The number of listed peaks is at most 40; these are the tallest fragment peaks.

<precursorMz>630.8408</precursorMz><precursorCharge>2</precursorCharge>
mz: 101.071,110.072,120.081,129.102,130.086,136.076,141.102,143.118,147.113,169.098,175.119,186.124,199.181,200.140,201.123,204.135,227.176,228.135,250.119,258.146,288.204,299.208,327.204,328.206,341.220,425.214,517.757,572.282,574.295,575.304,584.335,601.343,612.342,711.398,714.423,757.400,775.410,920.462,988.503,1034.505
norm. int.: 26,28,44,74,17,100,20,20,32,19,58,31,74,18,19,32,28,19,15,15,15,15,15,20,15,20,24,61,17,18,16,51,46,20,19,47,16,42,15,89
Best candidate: LLNYK(+57.02)FSYR (0.90)
Modifications: carbamidomethylation on K5 | Elemental formula: C60H89N15O15 | Calculated monoisotopic mass: 1259.6663 Da | Precursor error: +0.6 ppm | Share of listed intensity explained: 52% | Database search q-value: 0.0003 | Source protein: Phospholipase A2 (PLA2G2A, A0A9L0RFD9) | Organism: Equus caballus
Peaks accounted for: 175.119 (y_1), 425.214 (y_3), 572.282 (y_4), 757.400 (y_5), 920.462 (y_6), 1034.505 (y_7), 517.757 (y_7++), 574.295 (y_8++), 227.176 (b_2), 341.220 (b_3), 199.181 (a_2), 200.140 (int(LN-CO)), 228.135 (int(LN)), 120.081 (F immonium), 136.076 (Y immonium)

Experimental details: Species sampled: Equus caballus. Recorded for this sample: material: embryo (conceptus). Protease: trypsin. Fragmentation: HCD; instrument: Q Exactive HF.